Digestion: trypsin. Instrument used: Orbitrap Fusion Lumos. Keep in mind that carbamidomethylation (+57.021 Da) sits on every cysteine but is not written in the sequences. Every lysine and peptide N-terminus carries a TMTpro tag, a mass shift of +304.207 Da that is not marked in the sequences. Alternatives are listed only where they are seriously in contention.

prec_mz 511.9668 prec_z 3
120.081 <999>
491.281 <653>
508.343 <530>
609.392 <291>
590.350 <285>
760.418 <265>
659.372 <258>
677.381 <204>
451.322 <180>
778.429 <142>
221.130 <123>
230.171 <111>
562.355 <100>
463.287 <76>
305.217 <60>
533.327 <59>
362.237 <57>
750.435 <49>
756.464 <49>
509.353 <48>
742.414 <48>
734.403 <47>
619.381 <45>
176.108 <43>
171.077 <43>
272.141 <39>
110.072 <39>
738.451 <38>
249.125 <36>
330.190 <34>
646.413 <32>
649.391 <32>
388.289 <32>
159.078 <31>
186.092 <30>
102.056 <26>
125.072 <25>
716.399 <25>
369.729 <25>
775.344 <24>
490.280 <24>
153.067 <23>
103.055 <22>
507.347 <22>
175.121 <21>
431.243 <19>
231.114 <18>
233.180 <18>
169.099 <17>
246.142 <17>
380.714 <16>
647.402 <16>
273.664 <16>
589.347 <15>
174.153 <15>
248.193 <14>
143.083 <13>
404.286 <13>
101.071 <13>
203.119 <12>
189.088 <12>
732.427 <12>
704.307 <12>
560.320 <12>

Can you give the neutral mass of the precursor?
Neutral mass: 1532.879 Da; formula: (m/z − 1.00728) × 3.

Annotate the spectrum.
102.056,E immonium
120.081,F immonium
159.078,TG internal
171.077,ST-H2O internal
189.088,ST internal
221.130,TF-CO internal
231.114,TF-H2O internal
249.125,TF internal
305.217,tag ion
362.237,b1+
369.729,y4-H2O++
451.322,y1+
463.287,a2+
491.281,b2+
508.343,y2+
562.355,a3+
590.350,b3+
609.392,y3+
649.391,a4+
659.372,b4-H2O+
677.381,b4+
738.451,y4-H2O+
750.435,a5+
756.464,y4+
760.418,b5-H2O+
778.429,b5+

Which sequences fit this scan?
GEVSTFTGK, probability 0.99

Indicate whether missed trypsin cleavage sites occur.
No site was missed.

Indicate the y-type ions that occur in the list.
y1, y2, y3 and y4.

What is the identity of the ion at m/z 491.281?
The peak at m/z 491.281 is assigned to b2+, which represents the first 2 residues (GE), charge 1+.

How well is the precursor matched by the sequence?
The calculated m/z comes out at 511.9638, for an error of +5.9 ppm.